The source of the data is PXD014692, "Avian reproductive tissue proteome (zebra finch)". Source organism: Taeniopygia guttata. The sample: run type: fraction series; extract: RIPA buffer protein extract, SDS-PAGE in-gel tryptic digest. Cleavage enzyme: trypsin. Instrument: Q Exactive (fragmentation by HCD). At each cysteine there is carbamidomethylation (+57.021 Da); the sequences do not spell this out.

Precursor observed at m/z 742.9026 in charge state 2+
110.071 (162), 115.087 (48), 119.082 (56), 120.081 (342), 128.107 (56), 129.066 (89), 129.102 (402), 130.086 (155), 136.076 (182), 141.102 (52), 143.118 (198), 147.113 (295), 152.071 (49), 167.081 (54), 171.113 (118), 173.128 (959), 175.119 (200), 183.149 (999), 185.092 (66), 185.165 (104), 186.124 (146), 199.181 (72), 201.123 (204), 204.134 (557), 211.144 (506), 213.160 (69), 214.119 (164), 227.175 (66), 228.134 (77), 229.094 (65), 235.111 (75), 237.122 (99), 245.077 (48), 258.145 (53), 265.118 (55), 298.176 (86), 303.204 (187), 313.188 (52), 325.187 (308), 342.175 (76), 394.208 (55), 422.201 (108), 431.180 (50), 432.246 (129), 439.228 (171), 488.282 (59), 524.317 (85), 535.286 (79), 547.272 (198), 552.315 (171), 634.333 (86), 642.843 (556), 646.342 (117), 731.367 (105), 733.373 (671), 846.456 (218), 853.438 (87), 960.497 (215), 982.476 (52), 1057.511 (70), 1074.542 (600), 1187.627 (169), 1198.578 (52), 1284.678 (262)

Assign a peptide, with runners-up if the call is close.
SIPLNNLSVDEVGK (99%)

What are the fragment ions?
[(147.113, "y1"), (204.134, "y2"), (303.204, "y3"), (432.246, "y4"), (547.272, "y5"), (646.342, "y6"), (733.373, "y7"), (846.456, "y8"), (960.497, "y9"), (1074.542, "y10"), (1187.627, "y11"), (1284.678, "y12"), (642.843, "y12^2+"), (201.123, "b2"), (298.176, "b3"), (129.102, "y1-H2O"), (130.086, "y1-NH3"), (186.124, "y2-H2O"), (1057.511, "y10-NH3"), (634.333, "y12-NH3^2+"), (173.128, "a2"), (183.149, "internal IP-CO"), (211.144, "internal IP"), (228.134, "internal LN"), (229.094, "internal NN"), (245.077, "internal DE"), (325.187, "internal PLN"), (342.175, "internal LNN"), (431.180, "internal SVDE"), (439.228, "internal PLNN"), (552.315, "internal PLNNL")]

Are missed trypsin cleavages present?
No site was missed.

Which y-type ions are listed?
y1, y2, y3, y4, y5, y6, y7, y8, y9, y10, y11 and y12.

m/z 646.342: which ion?
The peak at m/z 646.342 belongs to y6, i.e. the last 6 residues (VDEVGK), charge 1+.